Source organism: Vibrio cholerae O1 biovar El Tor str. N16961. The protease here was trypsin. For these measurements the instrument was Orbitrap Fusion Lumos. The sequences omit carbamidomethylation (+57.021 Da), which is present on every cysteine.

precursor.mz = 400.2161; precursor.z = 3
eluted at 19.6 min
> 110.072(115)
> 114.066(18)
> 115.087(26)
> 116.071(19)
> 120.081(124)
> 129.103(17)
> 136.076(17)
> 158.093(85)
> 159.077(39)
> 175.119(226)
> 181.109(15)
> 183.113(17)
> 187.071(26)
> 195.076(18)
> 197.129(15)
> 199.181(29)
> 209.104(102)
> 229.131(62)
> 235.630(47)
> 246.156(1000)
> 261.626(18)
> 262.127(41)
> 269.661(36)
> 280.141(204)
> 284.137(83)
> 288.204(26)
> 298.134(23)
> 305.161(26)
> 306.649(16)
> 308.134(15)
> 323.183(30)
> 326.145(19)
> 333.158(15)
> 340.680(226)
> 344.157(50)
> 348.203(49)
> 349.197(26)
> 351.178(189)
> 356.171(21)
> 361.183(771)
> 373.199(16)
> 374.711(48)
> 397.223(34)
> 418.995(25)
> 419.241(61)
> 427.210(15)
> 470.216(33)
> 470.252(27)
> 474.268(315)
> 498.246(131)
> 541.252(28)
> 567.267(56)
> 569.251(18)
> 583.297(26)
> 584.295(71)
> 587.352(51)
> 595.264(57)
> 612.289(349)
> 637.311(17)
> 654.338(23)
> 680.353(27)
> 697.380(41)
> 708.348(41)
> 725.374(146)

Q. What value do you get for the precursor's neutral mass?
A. 1197.626 Da, calculated as (m/z − 1.00728) × 3.

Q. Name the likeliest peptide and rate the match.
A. AAHAFNLLDAR
Certainty: 0.99

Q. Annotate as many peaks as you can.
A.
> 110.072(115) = immonium H
> 114.066(18) = ?
> 115.087(26) = a2+
> 116.071(19) = ?
> 120.081(124) = immonium F
> 129.103(17) = ?
> 136.076(17) = ?
> 158.093(85) = y1-NH3+
> 159.077(39) = DA-CO internal
> 175.119(226) = y1+
> 181.109(15) = AH-CO internal
> 183.113(17) = ?
> 187.071(26) = DA internal
> 195.076(18) = ?
> 197.129(15) = ?
> 199.181(29) = ?
> 209.104(102) = AH internal
> 229.131(62) = y2-NH3+
> 235.630(47) = ?
> 246.156(1000) = y2+
> 261.626(18) = ?
> 262.127(41) = b3-H2O+
> 269.661(36) = ?
> 280.141(204) = b3+
> 284.137(83) = ?
> 288.204(26) = ?
> 298.134(23) = b6-NH3++
> 305.161(26) = ?
> 306.649(16) = b6++
> 308.134(15) = ?
> 323.183(30) = a4+
> 326.145(19) = ?
> 333.158(15) = AFN internal
> 340.680(226) = ?
> 344.157(50) = y3-NH3+
> 348.203(49) = ?
> 349.197(26) = ?
> 351.178(189) = b4+
> 356.171(21) = HAF internal
> 361.183(771) = y3+
> 373.199(16) = ?
> 374.711(48) = ?
> 397.223(34) = ?
> 418.995(25) = ?
> 419.241(61) = ?
> 427.210(15) = AHAF internal
> 470.216(33) = HAFN internal
> 470.252(27) = a5+
> 474.268(315) = y4+
> 498.246(131) = b5+
> 541.252(28) = ?
> 567.267(56) = ?
> 569.251(18) = ?
> 583.297(26) = ?
> 584.295(71) = a6+
> 587.352(51) = y5+
> 595.264(57) = b6-NH3+
> 612.289(349) = b6+
> 637.311(17) = ?
> 654.338(23) = ?
> 680.353(27) = ?
> 697.380(41) = a7+
> 708.348(41) = b7-NH3+
> 725.374(146) = b7+

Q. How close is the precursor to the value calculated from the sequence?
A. Calc. m/z 400.2158, error +0.8 ppm.

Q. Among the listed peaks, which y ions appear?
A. y1, y2, y3, y4 and y5.

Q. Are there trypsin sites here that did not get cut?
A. None present.

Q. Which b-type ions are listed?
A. b3, b4, b5, b6 and b7.